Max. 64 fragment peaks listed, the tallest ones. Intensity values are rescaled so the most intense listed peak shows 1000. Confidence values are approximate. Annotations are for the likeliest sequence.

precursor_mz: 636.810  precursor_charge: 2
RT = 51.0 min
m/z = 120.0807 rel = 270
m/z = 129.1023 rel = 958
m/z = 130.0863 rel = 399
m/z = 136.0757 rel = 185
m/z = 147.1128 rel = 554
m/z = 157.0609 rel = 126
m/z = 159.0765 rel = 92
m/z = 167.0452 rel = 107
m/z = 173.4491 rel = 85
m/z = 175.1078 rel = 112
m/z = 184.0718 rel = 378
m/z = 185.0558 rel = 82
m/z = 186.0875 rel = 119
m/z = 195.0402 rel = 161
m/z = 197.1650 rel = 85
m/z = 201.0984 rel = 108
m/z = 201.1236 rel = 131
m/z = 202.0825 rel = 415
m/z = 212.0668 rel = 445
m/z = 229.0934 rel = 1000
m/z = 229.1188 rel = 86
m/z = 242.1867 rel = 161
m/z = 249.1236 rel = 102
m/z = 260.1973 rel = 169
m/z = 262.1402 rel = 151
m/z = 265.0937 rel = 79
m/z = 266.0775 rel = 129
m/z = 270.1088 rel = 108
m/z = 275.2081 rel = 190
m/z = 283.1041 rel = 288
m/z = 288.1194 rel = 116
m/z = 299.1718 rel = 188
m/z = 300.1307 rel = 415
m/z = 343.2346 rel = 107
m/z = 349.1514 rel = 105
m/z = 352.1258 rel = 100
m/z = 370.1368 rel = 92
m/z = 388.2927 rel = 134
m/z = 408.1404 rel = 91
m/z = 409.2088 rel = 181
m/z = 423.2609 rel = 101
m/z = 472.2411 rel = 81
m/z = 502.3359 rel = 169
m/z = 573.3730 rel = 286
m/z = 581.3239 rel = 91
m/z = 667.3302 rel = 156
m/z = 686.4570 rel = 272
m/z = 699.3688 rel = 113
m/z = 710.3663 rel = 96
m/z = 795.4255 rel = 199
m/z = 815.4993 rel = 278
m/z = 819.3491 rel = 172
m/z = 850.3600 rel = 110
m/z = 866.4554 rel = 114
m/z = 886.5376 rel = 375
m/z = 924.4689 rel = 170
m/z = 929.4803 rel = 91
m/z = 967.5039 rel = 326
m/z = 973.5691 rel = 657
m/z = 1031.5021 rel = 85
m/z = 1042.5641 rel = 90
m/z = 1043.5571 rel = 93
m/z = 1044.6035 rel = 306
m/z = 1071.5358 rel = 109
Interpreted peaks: 147.11 is y1; 260.20 is y2; 423.26 is y3; 667.33 is y5; 795.43 is y6; 924.47 is y7; 1071.54 is y8; 202.08 is b2; 349.15 is b3; 850.36 is b7; 129.10 is y1-H2O; 130.09 is y1-NH3; 242.19 is y2-H2O; 184.07 is b2-H2O; 185.06 is b2-NH3; 408.14 is internal DEY; 120.08 is imm F; 136.08 is imm Y
Candidate: SNFEKDEYLK - 0.99
Modified residues: none | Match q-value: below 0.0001 | From protein: Anthranilate synthase component 1 (pabB, D5RFM2) | Protein's organism: Fusobacterium nucleatum | Neutral mass: 1271.605 Da
Another precursor seems to contribute: NNASAEIANLKK, charge 2, m/z 636.85; its peaks: 229.09 is b2; 275.21 is y2; 300.13 is b3; 388.29 is y3; 502.34 is y4; 573.37 is y5; 686.46 is y6; 815.50 is y7; 886.54 is y8; 973.57 is y9; 1044.60 is y10

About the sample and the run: The sample material stems from Fusobacterium nucleatum subsp. nucleatum ATCC 23726. The sample: strain: ATCC 23726; material: cells; genome: NZ_CP028109.1. Proteolysis was carried out with trypsin. Instrument used: Orbitrap Fusion. Fragmentation used: HCD.